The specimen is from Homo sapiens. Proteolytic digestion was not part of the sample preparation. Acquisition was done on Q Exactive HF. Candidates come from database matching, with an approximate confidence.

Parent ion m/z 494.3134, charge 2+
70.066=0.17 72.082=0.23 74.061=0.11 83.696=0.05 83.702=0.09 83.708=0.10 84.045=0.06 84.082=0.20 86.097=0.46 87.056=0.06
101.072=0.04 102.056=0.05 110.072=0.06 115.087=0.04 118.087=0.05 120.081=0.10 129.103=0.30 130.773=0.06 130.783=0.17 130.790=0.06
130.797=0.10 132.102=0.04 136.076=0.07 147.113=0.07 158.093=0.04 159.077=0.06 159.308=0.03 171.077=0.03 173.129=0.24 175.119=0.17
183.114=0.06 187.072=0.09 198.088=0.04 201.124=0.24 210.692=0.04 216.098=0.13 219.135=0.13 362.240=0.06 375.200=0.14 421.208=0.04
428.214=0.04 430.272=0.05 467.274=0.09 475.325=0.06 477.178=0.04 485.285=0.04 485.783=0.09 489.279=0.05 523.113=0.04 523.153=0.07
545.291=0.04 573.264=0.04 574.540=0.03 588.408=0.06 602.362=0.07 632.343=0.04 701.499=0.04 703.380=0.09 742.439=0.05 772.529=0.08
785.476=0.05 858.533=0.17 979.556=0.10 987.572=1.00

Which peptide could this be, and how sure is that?
1) NTALLLSKK, 0.99

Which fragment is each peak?
  147.113 y1
  362.240 y3
  475.325 y4
  588.408 y5
  701.499 y6
  772.529 y7
  216.098 b2
  129.103 y1-H2O
  198.088 b2-H2O
  87.056 a1
  74.061 imm T
  84.082 imm K-NH3
  86.097 imm L/I

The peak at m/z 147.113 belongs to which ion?
m/z 147.113 represents y1, namely the last residue (K), charge 1+.

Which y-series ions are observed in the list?
y1, y3, y4, y5, y6 and y7.